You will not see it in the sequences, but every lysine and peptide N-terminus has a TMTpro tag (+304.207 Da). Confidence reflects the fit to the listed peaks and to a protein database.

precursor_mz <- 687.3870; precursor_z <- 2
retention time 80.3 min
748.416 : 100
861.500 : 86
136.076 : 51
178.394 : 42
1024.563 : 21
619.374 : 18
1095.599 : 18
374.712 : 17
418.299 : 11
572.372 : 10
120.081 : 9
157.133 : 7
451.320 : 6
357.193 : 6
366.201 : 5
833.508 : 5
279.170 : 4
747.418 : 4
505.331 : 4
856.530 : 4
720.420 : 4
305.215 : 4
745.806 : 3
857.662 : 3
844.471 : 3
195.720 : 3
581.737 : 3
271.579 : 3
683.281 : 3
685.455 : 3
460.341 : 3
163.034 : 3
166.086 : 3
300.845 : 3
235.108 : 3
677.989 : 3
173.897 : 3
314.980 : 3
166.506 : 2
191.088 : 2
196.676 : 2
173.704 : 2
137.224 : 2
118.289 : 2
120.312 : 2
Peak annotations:
y1 166.09
y2 279.17
b1 418.30
b2 505.33
b3 619.37
b4 748.42
b5 861.50
b6 1024.56
b7 1095.60
b5-NH3 844.47
a4 720.42
a5 833.51
internal YA 235.11
Imm-F 120.08
Imm-Y 136.08
tag ion 305.22
Interpretation: LSNELYAIF
ID confidence: 0.99
Not ruled out: none found
Modifications: only the fixed ones; Elemental formula: C59[13C]7H101N11[15N]2O18; Theoretical neutral mass: 1372.7563 Da; Precursor error: +2.3 ppm; Intensity explained: 69%; Cleavages seen: 8 of 8; Source protein: Large ribosomal subunit protein bL21m (MRPL49, P40858); Location: 51-59; Protein's organism: Saccharomyces cerevisiae; Termini: one end was not made by the enzyme; Stretches of unproven order: none

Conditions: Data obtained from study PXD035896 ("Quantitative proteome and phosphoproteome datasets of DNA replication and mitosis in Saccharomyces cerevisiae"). Origin (species): Saccharomyces cerevisiae. Cells harvested by centrifugation, rinsed with 20% TCA, digested, TMT-labelled and multiplexed; proteome and phosphopeptide-enriched fractions analysed on Orbitrap Fusion Lumos and Orbitrap Eclipse. The sample: strain: W303; material: cells; genotype: wild type; medium: YEPD (yeast extract, peptone, glucose); method: TMT isobaric labelling. Protease for the digest: trypsin. Frag. method: HCD.